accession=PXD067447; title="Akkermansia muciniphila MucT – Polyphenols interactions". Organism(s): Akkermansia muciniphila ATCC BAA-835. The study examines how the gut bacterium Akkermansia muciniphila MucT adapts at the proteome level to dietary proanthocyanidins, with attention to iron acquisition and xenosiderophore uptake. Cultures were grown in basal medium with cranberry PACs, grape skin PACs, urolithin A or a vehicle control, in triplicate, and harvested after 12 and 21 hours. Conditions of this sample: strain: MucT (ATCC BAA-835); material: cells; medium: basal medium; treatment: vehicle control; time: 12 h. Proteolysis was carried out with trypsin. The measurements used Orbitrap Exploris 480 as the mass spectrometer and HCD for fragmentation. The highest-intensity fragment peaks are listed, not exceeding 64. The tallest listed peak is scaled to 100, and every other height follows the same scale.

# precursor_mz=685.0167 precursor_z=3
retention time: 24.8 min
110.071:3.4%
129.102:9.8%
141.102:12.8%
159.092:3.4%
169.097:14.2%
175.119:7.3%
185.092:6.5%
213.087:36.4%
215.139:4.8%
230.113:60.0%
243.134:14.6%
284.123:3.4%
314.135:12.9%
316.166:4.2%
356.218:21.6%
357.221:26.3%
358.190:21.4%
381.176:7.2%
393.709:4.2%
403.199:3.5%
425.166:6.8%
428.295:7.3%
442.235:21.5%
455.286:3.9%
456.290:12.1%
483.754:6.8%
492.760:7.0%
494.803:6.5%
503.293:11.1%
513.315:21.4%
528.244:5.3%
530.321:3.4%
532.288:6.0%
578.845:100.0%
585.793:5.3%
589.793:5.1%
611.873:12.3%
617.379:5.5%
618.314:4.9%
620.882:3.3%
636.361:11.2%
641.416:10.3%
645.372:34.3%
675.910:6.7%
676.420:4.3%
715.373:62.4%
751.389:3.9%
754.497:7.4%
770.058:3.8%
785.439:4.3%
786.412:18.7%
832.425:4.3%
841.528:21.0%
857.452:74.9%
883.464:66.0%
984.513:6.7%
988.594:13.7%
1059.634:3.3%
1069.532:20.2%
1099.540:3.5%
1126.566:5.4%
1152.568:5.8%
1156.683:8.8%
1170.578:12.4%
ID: FREVLPDPDTPAPDQVTR
Certainty: secure
Other contenders: n/a
Modifications: none | Precursor error: +0.3 ppm | Share of listed intensity explained: 56% | Backbone bonds with an ion: 10 of 17 | Precursor neutral mass: 2052.028 Da | Stretches of unproven order: F1-V4, P6-D7, P13-D14, Q15-T17
Ions assigned:
- 175.12: y1
- 503.29: y4
- 715.37: y6
- 358.19: y6++
- 786.41: y7
- 393.71: y7++
- 883.46: y8
- 442.24: y8++
- 984.51: y9
- 492.76: y9++
- 1099.54: y10
- 532.29: b4
- 645.37: b5
- 857.45: b7
- 1069.53: b9
- 1170.58: b10
- 585.79: b10++
- 357.22: y3-H2O
- 483.75: y9-H2O++
- 589.79: y11-H2O++
- 1152.57: b10-H2O
- 617.38: a5
- 141.10: int PA-CO
- 169.10: int PA
- 185.09: int PD-CO
- 213.09: int PD
- 284.12: int APD
- 314.14: int PDT
- 381.18: int PAPD
- 425.17: int PDPD